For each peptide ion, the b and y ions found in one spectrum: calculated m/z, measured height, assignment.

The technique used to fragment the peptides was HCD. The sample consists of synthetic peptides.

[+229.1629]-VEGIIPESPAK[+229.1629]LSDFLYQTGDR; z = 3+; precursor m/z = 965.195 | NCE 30
175.1190 49 y1
329.2386 30 b1
347.1674 4 y3
448.2150 7 y4
458.2812 29 b2
515.3027 15 b3
576.2736 6 y5
628.3867 50 b4
739.3369 10 y6
741.4708 92 b5
790.4766 26 b11^2+
836.4488 7 y12^2+
847.0187 22 b12^2+
852.4210 5 y7
890.5347 11 b13^2+
920.4938 37 y14^2+
948.0482 92 b14^2+
964.0098 43 y15^2+
967.5662 23 b7
999.4894 70 y8
1021.5823 15 b15^2+
1028.5310 2 y16^2+
1054.5981 14 b8
1077.0575 100 y17^2+
1114.5164 7 y9
1133.5995 31 y18^2+
1159.6560 14 b17^2+
1190.1415 5 y19^2+
1201.5483 22 y10
1218.6522 27 y20^2+
1223.6853 9 b18^2+
1274.2092 7 b19^2+
1283.1736 32 y21^2+
1302.7198 3 b20^2+
1314.6324 16 y11
1360.2334 34 b21^2+
1671.8904 2 y12
1839.9802 4 y14

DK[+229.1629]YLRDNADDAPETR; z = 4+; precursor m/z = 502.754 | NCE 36
175.1190 26 y1
251.6346 45 y4^2+
276.1666 35 y2
405.2092 22 y3
453.2740 4 b5^2+
473.2921 18 b2
502.2620 79 y4
510.7874 10 b6^2+
567.8089 26 b7^2+
573.2991 12 y5
603.3275 18 b8^2+
636.3555 10 b3
660.8409 43 b9^2+
688.3260 6 y6
718.3544 100 b10^2+
749.4395 3 b4
753.8729 5 b11^2+

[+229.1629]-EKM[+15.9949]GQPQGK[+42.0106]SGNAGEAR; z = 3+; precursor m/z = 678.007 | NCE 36
175.1190 16 y1
246.1561 61 y2
359.2128 20 b1
487.3078 31 b2
503.2572 19 y5
607.2996 21 y12^2+
674.3217 45 y7
761.3536 100 y8
819.4232 29 b5
931.4592 18 y9
988.4807 98 y10
1116.5392 19 y11
1213.5920 60 y12

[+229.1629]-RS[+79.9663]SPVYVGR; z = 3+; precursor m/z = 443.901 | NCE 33
175.1190 23 y1
193.6393 36 b1^2+
232.1404 19 y2
247.6397 5 y4^2+
277.1385 93 b2^2+
320.6545 21 b3^2+
331.2088 34 y3
345.7003 14 y6^2+
369.1809 4 b4^2+
386.2713 6 b1
389.2163 1 y7^2+
418.7151 23 b5^2+
494.2722 100 y4
500.2467 14 b6^2+
549.7809 4 b7^2+
578.2917 3 b8^2+
593.3406 20 y5
690.3933 84 y6
777.4254 35 y7

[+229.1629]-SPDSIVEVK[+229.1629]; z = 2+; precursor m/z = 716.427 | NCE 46
317.2022 86 b1
376.2757 67 y1
475.3441 42 y2
529.2819 100 b3
604.3867 28 y3
616.3140 78 b4
703.4551 19 y4
729.3980 35 b5
828.4664 14 b6
903.5712 6 y6
957.5090 11 b7
1115.6510 4 y8

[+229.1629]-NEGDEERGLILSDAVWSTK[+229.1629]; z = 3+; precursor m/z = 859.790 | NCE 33
376.2757 20 y1
473.2557 10 b2
477.3234 20 y2
530.2488 10 b7^2+
564.3555 40 y3
645.3041 30 b4
728.3857 10 b11^2+
750.4348 40 y4
774.3467 10 b5
829.4152 100 b13^2+
837.9907 10 y13^2+
849.5032 10 y5
864.9337 30 b14^2+
902.5120 20 y14^2+
914.4680 30 b15^2+
920.5403 40 y6
967.0333 20 y15^2+

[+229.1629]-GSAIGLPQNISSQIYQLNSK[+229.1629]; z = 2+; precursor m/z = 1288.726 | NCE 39
287.1917 6 b1
374.2237 14 b2
376.2757 19 y1
445.2608 45 b3
463.3078 18 y2
558.3448 36 b4
577.3507 26 y3
615.3663 100 b5
690.4348 22 y4
728.4504 76 b6
818.4933 16 y5
953.5618 7 b8
981.5566 25 y6
1067.6046 8 b9
1094.6407 8 y7
1180.6887 8 b10
1222.6993 5 y8
1309.7313 8 y9
1396.7633 12 y10

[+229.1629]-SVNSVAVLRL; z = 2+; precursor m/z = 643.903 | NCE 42
132.1019 3 y1
288.2030 21 y2
317.2022 67 b1
401.2871 9 y3
416.2707 25 b2
500.3555 6 y4
530.3136 33 b3
571.3926 10 y5
578.3560 15 b9^2+
617.3456 83 b4
670.4610 6 y6
716.4140 52 b5
757.4930 10 y7
787.4511 100 b6
871.5359 15 y8
886.5195 33 b7
970.6044 12 y9
999.6036 11 b8